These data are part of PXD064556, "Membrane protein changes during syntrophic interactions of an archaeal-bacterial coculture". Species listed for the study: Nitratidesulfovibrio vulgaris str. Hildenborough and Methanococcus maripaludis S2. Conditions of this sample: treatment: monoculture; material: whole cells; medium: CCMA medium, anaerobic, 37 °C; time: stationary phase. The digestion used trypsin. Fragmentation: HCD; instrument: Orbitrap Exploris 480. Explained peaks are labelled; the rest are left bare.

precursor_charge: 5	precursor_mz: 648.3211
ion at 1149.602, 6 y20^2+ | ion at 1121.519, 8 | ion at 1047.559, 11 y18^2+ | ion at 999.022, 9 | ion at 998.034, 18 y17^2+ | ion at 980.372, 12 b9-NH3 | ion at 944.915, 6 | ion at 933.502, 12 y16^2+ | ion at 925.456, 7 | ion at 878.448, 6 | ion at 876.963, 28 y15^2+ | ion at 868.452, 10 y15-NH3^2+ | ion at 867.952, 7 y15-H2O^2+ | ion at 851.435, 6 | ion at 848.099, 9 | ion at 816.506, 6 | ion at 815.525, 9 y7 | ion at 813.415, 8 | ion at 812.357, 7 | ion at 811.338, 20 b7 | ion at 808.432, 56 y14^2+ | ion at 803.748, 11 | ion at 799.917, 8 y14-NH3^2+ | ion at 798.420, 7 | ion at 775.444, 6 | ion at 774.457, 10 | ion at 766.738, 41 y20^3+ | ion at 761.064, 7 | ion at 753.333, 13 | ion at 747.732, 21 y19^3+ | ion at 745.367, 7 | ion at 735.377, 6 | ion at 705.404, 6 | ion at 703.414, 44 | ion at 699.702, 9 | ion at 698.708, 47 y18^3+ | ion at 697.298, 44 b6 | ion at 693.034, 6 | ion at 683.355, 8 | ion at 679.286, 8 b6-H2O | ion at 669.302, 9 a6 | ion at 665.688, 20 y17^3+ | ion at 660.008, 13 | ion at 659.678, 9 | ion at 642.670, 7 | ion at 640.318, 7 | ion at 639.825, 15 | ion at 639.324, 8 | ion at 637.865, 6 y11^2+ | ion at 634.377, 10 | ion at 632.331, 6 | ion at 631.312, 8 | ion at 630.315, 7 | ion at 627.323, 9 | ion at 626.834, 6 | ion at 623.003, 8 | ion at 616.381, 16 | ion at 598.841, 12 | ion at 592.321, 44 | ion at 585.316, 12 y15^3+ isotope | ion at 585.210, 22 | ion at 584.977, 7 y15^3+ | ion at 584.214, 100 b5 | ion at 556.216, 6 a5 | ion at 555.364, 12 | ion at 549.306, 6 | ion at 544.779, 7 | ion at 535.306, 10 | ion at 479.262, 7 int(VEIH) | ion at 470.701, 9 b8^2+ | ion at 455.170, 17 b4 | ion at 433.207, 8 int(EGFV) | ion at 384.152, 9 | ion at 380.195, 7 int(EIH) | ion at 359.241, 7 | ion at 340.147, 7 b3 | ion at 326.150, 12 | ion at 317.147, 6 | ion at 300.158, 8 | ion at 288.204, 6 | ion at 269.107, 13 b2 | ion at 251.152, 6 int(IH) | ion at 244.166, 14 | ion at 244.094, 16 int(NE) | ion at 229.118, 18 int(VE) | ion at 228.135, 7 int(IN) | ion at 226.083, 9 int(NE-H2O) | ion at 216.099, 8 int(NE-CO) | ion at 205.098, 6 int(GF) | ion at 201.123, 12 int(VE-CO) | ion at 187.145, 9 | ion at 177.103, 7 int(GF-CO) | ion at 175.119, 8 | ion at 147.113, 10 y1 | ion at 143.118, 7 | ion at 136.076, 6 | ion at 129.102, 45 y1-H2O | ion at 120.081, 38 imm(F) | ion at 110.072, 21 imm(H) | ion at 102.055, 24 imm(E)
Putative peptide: HMADEINEGFVEIHPEDAEKMGIKNKQK, probability 99%
Calculated monoisotopic mass: 3236.5594 Da | Share of listed intensity explained: 60% | Backbone bonds with an ion: 16 of 27 | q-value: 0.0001 | Protein match: F420-dependent formate dehydrogenase 1 subunit alpha (fdhA1, Q6LXQ1)